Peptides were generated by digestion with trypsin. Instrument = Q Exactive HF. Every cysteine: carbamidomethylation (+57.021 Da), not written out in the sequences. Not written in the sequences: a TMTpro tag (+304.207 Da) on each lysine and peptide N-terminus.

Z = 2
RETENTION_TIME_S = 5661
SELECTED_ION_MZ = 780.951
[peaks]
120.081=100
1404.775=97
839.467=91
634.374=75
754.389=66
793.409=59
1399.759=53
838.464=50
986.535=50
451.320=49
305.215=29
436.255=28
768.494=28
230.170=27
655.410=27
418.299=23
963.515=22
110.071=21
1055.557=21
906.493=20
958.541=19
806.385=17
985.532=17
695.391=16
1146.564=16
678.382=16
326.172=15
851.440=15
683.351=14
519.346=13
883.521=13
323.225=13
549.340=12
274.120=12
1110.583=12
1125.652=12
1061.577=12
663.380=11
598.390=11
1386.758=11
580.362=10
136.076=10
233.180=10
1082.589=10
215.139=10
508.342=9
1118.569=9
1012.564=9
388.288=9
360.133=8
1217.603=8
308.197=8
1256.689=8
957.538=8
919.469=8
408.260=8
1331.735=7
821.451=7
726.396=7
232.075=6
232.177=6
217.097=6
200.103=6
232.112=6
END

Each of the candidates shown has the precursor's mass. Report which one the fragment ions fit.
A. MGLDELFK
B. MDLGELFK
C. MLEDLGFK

C, namely MLEDLGFK. b and y ions matched to peaks: 6 for A, 6 for B and 14 for C.

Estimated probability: 99%
Fragment annotation: 451.32 y1 | 598.39 y2 | 655.41 y3 | 768.49 y4 | 883.52 y5 | 1012.56 y6 | 1125.65 y7 | 436.26 b1 | 549.34 b2 | 678.38 b3 | 793.41 b4 | 906.49 b5 | 963.52 b6 | 1110.58 b7 | 408.26 a1 | 1082.59 a7 | 120.08 imm. F | 305.22 cleaved tag